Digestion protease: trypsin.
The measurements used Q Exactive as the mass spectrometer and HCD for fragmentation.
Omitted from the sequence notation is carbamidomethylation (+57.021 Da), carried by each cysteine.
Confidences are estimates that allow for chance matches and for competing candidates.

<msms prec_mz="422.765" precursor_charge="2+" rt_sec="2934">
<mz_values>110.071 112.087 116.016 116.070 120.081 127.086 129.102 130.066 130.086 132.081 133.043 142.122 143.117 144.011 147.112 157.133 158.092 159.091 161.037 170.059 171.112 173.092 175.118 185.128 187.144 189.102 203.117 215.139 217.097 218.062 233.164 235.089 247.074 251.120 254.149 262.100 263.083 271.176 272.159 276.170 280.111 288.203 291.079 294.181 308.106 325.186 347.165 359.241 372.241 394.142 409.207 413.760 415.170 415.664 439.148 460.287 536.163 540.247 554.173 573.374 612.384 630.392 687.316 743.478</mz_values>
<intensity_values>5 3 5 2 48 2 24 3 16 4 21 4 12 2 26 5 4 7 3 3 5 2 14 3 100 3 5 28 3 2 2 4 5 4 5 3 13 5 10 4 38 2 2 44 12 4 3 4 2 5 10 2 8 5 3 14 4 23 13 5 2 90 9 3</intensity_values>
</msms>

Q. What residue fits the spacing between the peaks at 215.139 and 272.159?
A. The residue matching the gap of 57.020 is glycine (G), residue mass 57.021.

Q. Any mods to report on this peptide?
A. No, none.

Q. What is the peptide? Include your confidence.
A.
1. TLGLTALR: confident, 99%

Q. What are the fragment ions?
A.
* 175.118 = y1
* 288.203 = y2
* 359.241 = y3
* 460.287 = y4
* 573.374 = y5
* 630.392 = y6
* 743.478 = y7
* 372.241 = y7++
* 215.139 = b2
* 272.159 = b3
* 158.092 = y1-NH3
* 271.176 = y2-NH3
* 612.384 = y6-H2O
* 254.149 = b3-H2O
* 187.144 = a2
* 413.760 = parent-H2O++
* 112.087 = immonium R-NH3